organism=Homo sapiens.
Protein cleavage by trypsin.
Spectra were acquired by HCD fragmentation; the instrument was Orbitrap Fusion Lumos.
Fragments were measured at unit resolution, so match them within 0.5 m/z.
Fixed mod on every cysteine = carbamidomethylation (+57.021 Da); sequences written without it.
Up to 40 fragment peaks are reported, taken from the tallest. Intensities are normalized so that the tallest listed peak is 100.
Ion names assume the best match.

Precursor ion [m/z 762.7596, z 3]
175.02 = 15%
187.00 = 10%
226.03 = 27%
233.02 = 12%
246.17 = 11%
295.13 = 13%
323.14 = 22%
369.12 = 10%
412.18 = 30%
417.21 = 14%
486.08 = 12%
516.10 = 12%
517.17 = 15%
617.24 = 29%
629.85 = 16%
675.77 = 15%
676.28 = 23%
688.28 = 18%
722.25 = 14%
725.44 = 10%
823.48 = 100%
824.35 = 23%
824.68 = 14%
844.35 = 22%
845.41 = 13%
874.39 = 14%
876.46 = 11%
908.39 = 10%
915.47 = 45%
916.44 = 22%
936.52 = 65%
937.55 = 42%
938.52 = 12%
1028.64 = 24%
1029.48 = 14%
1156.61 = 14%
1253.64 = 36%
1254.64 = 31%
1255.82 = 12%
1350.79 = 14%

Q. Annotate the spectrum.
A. y1 = 175.02 | b7++ = 412.18 | y4 = 417.21 | y5 = 516.10 | b9++ = 517.17 | y6 = 617.24 | b11++ = 629.85 | y13++ = 676.28 | b13++ = 722.25 | b7 = 823.48 | b7 iso1 = 824.35 | y8 = 844.35 | y8 iso1 = 845.41 | y9 = 915.47 | y9 iso1 = 916.44 | b8 = 936.52 | b8 iso1 = 937.55 | y10 = 1028.64 | y10 iso1 = 1029.48 | y11 = 1156.61 | y12 = 1253.64 | y12 iso1 = 1254.64 | y13 = 1350.79

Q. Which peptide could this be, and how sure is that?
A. HRLVTTDLPPQLANLTVANGR
Confidence: 0.99